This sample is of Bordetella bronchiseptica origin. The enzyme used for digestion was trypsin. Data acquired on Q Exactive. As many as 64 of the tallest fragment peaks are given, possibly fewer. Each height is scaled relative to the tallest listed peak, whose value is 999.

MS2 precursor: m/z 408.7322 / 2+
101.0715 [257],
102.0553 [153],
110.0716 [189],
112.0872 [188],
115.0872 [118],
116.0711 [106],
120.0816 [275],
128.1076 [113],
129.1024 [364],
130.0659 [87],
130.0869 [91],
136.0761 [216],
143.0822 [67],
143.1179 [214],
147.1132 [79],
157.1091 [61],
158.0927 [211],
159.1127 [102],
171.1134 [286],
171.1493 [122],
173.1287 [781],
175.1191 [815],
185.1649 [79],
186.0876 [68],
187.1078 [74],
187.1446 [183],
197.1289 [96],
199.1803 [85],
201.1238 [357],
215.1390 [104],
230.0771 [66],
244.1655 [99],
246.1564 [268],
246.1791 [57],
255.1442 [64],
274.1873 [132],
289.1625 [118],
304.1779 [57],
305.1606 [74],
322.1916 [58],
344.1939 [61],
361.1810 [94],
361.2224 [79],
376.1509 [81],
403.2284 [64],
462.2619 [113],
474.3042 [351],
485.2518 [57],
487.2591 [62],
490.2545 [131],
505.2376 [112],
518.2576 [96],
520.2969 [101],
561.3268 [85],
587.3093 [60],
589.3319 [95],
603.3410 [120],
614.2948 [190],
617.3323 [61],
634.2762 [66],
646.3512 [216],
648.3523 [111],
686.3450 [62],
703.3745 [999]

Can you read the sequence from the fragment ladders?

At charge 2+, a precursor m/z of 408.7322 gives a neutral mass of 815.450 Da.

We read the y series from the C-terminus, starting from water plus a proton (19.018):
y1 175.1191: +156.1013 = R
y2 274.1873: +99.0682 = V
y3 361.2224: +87.0351 = S
y4 474.3042: +113.0818 = L/I
y5 589.3319: +115.0277 = D
y6 646.3512: +57.0193 = G
y7 703.3745: +57.0233 = G
From the last y ion to the whole peptide (MH+): 113.08 = L/I

The matched peptide is IGGDLSVR, calculated mass 815.450 Da. The ladders do not distinguish L from I.

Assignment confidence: 99%
Peak labels:
703.3745 y7
175.1191 y1
474.3042 y4
171.1134 b2
646.3512 y6
143.1179 a2
158.0927 y1-NH3
112.0872 R-NH3 immonium
274.1873 y2
589.3319 y5
361.2224 y3
230.0771 internal-GGD
686.3450 y7-NH3
344.1939 y3-NH3
157.1091 y1-H2O